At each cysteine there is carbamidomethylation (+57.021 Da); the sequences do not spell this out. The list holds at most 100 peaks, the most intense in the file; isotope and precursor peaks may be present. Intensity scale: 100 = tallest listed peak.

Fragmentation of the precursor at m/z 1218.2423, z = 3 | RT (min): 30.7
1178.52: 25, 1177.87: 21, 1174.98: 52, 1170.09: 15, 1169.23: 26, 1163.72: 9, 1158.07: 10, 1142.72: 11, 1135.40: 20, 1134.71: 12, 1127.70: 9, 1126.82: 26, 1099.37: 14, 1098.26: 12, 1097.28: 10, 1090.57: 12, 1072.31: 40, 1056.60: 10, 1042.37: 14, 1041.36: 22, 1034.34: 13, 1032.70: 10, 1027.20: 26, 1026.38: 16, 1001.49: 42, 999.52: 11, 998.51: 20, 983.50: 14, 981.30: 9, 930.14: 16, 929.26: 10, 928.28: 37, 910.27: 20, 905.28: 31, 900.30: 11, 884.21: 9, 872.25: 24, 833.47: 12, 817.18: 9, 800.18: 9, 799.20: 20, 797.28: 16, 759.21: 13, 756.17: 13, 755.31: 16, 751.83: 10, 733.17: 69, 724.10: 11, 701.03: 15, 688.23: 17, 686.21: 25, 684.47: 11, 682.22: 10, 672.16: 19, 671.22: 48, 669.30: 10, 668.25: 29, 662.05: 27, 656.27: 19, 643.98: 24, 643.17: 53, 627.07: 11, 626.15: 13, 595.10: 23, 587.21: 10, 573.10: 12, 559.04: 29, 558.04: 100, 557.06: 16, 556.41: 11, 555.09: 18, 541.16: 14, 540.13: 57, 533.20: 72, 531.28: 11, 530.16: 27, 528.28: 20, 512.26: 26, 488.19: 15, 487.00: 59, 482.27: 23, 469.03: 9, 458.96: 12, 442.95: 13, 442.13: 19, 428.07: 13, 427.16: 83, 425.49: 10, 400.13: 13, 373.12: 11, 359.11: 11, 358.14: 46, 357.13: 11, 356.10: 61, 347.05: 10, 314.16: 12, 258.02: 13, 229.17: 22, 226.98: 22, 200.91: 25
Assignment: MPEEAIQEIAVSSSEEQEQHHHQNEVQQRPK (99%)
Modifications: none
Elemental formula: C151H238N48O56S
Backbone bonds with an ion: 17 of 30
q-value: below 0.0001
Organism: Bacillus subtilis
Precursor neutral mass: 3651.705 Da
Stretches of unproven order: M1-E3, A10-S12, S14-E15, E16-Q17, E18-Q23, R29-K31
Identified fragments: 558.04 -> b5, 487.00 -> b4, 540.13 -> b5-H2O, 671.22 -> b6, 358.14 -> b3, 928.28 -> b8, 559.04 -> b5 13C, 1041.36 -> b9, 1177.87 -> y19++, 998.51 -> y8, 910.27 -> b8-H2O, 528.28 -> y4, 799.20 -> b7, 656.27 -> y5, 672.16 -> b6 13C, 755.31 -> y6, 930.14 -> b17++, 1026.38 -> y16++, 488.19 -> b4 13C, 1042.37 -> b9 13C, 541.16 -> b5-H2O 13C, 400.13 -> y3, 1134.71 -> y18++, 999.52 -> y8 13C, 359.11 -> b3 13C, 929.26 -> b8 13C, 800.18 -> b7 13C, 884.21 -> y7

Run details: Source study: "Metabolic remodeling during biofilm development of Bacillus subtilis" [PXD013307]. The specimen is from Bacillus subtilis subsp. subtilis NCIB 3610 = ATCC 6051 = DSM 10. Experimental condition: strain: NCIB 3610; material: pellicle biofilm cells; time: 28 h. Protein digestion was performed with trypsin. The data were collected using HCD fragmentation. The fragment scans are low resolution (about ±0.5 m/z).